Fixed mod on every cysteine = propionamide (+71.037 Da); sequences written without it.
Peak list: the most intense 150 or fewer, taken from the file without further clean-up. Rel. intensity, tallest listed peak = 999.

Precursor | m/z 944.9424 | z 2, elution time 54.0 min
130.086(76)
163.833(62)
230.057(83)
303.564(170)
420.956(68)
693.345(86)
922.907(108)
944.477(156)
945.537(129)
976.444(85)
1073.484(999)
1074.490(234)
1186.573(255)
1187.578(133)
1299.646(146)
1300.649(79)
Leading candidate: CTGGEALLPEEQEQWK
Match confidence: high
Mods: only the fixed ones | Molecular formula: C81H125N21O29S | Theoretical neutral mass: 1887.8673 Da | Error: +1.6 ppm | Share of listed intensity explained: 70% | Cleavages seen: 4 of 15 | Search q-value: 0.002 | Taxon: Bos taurus | Measured neutral mass: 1887.870 Da
Peak identities: 976.444: y7, 1073.484: y8, 1186.573: y9, 1299.646: y10, 130.086: y1-NH3, 1074.490: y8 M+1, 1187.578: y9 M+1, 1300.649: y10 M+1

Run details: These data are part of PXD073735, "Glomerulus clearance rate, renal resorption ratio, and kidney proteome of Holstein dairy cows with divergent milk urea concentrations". Sample source (organism): Bos taurus. The sample: strain: German Holstein; material: kidney cortex and medulla; medium: total mixed ration, 15% crude protein. Cleaved with trypsin. Acquisition was done on Q Exactive HF.